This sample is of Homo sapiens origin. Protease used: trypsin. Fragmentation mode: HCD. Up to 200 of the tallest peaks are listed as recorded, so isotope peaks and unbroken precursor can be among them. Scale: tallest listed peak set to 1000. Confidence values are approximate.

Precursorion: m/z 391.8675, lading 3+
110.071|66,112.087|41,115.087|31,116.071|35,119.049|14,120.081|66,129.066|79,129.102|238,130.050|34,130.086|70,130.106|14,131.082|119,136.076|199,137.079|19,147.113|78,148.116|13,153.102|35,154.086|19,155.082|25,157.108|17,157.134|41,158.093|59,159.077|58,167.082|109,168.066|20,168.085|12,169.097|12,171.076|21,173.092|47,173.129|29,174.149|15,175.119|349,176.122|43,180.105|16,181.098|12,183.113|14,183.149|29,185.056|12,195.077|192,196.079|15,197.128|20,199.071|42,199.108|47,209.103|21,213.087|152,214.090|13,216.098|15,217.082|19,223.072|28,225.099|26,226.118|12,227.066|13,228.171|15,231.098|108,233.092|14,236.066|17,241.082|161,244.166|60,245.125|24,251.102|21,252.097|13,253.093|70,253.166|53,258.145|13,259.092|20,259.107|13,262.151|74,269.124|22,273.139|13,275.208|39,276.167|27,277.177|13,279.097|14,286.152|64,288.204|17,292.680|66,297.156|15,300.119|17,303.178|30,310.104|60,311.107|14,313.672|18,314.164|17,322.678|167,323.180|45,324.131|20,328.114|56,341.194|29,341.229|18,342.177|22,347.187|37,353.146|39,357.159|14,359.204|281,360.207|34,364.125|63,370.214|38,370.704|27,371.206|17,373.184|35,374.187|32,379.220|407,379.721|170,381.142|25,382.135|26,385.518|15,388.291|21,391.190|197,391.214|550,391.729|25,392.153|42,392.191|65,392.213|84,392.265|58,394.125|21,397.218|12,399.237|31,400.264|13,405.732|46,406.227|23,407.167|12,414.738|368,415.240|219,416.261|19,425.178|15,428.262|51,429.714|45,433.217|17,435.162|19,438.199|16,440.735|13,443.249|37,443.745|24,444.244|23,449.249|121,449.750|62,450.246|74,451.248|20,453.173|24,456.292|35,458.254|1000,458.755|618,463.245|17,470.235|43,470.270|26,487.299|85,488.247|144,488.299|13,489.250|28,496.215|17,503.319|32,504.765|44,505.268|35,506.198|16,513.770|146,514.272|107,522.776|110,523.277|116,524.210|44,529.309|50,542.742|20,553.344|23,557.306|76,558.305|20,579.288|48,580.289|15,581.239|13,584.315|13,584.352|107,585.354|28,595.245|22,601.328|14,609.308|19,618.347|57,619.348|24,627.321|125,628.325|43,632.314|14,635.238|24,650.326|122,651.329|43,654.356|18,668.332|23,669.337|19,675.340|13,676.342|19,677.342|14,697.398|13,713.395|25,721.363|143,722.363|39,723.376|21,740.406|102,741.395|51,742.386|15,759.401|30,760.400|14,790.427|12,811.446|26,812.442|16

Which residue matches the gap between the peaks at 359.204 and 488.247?
A gap of 129.043 fits glutamate (E), residue mass 129.043.

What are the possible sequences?
EESALREPSR
Confidence: almost certain
Lower-ranked matches: -

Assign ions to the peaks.
immonium R-NH3 (112.087) | internal SA-CO (131.082) | y1-H2O (157.108) | y1-NH3 (158.093) | internal SA (159.077) | y1 (175.119) | y1 13C (176.122) | y3^2+ (180.105) | internal ES-H2O (199.071) | internal ES (217.082) | a2 (231.098) | b2-H2O (241.082) | y2-NH3 (245.125) | b2 (259.092) | y2 (262.151) | internal RE (286.152) | y5-H2O^2+ (313.672) | y5-NH3^2+ (314.164) | y5^2+ (322.678) | y5^2+ 13C (323.180) | b3-H2O (328.114) | y3-H2O (341.194) | internal ALR (341.229) | y3-NH3 (342.177) | y3 (359.204) | y3 13C (360.207) | y6-H2O^2+ (370.214) | y6-NH3^2+ (370.704) | y6-NH3^2+ 13C (371.206) | y6^2+ (379.220) | y6^2+ 13C (379.721) | internal LRE (399.237) | y7-H2O^2+ (405.732) | y7-NH3^2+ (406.227) | y7^2+ (414.738) | y7^2+ 13C (415.240) | internal SALR (428.262) | y8-H2O^2+ (449.249) | y8-H2O^2+ 13C (449.750) | y8^2+ (458.254) | y8^2+ 13C (458.755) | y4-H2O (470.235) | internal ALRE (470.270) | y4 (488.247) | y4 13C (489.250) | y9-H2O^2+ (513.770) | y9-H2O^2+ 13C (514.272) | y9^2+ (522.776) | y9^2+ 13C (523.277) | y5-NH3 (627.321) | y5-NH3 13C (628.325) | b6-H2O (668.332) | b6-H2O 13C (669.337) | y6-NH3 (740.406) | y7-NH3 (811.446) | y7-NH3 13C (812.442)
Further peaks fit a co-eluting peptide: AEDHAAEFQR, charge 3, m/z 391.85; its peaks: y2 (303.178) | y3 (450.246) | b4 (453.173) | b5 (524.210) | y4 (579.288) | b6 (595.245) | y5 (650.326) | y6 (721.363)